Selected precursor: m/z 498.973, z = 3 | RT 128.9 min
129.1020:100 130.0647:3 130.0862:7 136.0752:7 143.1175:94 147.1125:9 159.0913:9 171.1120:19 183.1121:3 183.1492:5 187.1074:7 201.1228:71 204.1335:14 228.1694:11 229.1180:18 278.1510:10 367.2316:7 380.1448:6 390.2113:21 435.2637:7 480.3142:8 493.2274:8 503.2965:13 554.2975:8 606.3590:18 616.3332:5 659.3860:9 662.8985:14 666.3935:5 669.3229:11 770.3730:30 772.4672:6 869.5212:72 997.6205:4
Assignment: GLIDVKPLGVIWGK
Chance of being right: 99%
PTMs: none | Chemical formula: C72H119N17O17 | Share of listed intensity explained: 85% | Taxon: Homo sapiens | Neutral mass: 1493.897 Da | Order taken from the database: G1-L2, D4-V5, G9-V10
Identified fragments: 147.11 -> y1; 204.13 -> y2; 390.21 -> y3; 503.30 -> y4; 659.39 -> y6; 772.47 -> y7; 869.52 -> y8; 435.26 -> y8(2+); 997.62 -> y9; 606.36 -> y11(2+); 662.90 -> y12(2+); 171.11 -> b2; 129.10 -> y1-H2O; 130.09 -> y1-NH3; 187.11 -> y2-NH3; 666.39 -> b13-NH3(2+); 143.12 -> a2; 201.12 -> int(ID-CO); 228.17 -> int(VK); 229.12 -> int(ID); 367.23 -> int(PLGV); 480.31 -> int(PLGVI); 159.09 -> imm(W)

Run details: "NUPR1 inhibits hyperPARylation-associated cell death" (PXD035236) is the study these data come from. Sampled organism(s): Homo sapiens. The sample: strain: MiaPaCa-2; material: cell lysate immunoprecipitate; genotype: GFP-NUPR1 overexpression; treatment: glucose starvation; time: 24 h; extract: anti-GFP immunoprecipitation (GFP-Trap). Peptides were generated by digestion with trypsin. Instrument = Q Exactive Plus; fragmentation = HCD.